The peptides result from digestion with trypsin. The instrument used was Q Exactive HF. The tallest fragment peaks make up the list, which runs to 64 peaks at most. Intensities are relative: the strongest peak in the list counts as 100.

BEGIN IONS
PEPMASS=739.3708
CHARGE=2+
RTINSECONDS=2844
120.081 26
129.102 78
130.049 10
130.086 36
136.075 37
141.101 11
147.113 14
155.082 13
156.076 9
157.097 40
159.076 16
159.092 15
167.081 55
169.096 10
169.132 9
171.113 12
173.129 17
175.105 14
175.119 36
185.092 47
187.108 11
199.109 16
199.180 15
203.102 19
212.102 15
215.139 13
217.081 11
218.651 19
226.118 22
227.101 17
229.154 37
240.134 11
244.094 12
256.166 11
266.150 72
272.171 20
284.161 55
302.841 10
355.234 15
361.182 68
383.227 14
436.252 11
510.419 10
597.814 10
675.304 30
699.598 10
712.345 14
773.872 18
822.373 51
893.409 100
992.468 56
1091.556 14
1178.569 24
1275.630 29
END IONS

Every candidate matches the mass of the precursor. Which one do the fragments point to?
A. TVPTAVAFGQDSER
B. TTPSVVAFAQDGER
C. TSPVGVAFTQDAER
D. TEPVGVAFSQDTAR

B = TTPSVVAFAQDGER. Matched b and y ions: 1 for A, 9 for B, 1 for C and 1 for D.

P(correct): 99%
Marked peaks: 120.081 is imm. F | 175.105 is a2 | 175.119 is y1 | 185.092 is b2-H2O | 203.102 is b2 | 266.150 is int PSV-H2O | 284.161 is int PSV | 361.182 is y3 | 383.227 is int PSVV | 675.304 is y6 | 822.373 is y7 | 893.409 is y8 | 992.468 is y9 | 1178.569 is y11 | 1275.630 is y12